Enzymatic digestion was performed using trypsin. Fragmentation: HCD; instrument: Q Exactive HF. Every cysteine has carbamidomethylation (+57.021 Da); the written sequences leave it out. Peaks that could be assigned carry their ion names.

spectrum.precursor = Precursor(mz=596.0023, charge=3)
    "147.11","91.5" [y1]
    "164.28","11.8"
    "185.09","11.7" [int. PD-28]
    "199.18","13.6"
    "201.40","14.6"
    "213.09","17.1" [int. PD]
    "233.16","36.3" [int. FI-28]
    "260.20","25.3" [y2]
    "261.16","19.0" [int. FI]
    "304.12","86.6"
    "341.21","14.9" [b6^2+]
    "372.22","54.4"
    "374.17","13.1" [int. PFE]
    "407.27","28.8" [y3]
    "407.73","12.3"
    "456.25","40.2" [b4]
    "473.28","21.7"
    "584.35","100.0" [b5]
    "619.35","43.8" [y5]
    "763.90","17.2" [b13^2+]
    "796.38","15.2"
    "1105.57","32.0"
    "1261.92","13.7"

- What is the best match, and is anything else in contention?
  RGIEKPPFELPDFIK - 0.99